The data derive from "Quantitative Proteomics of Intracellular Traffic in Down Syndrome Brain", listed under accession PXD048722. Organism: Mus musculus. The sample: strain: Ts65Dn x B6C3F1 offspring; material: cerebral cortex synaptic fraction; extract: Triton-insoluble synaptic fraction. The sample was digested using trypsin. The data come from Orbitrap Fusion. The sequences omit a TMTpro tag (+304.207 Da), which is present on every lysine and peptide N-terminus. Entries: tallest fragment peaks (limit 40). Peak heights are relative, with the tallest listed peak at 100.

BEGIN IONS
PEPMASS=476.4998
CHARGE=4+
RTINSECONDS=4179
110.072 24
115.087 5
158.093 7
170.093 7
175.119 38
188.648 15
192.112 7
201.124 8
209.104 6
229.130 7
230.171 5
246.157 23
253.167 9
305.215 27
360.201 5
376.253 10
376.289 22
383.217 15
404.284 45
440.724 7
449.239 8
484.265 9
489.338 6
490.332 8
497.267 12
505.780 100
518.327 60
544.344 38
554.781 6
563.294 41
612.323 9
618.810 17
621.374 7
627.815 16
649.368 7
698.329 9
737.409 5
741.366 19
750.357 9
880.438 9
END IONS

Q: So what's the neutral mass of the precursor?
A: 1901.970 Da, found by subtracting 1.00728 from the m/z and multiplying the difference by 4.

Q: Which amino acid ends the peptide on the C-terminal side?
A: Residue: arginine (R).

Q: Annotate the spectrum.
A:
mz,ion
110.072,immonium H
158.093,y1-NH3
175.119,y1
192.112,y3 2+
209.104,int. HA
229.130,y2-NH3
246.157,y2
305.215,intact tag
376.289,a1
383.217,y3
404.284,b1
440.724,y7-NH3 2+
449.239,y7 2+
484.265,y4
490.332,a2
497.267,y8-NH3 2+
505.780,y8 2+
518.327,b2
554.781,y9-NH3 2+
563.294,y9 2+
612.323,y5
618.810,y10-H2O 2+
621.374,a3
627.815,y10 2+
649.368,b3
741.366,y6
750.357,y12 2+
880.438,y7-NH3

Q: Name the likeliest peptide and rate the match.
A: VNMEDLREQTHAR (high)

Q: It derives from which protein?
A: Septin-6 (Septin6, Q9R1T4), residues 281 to 293.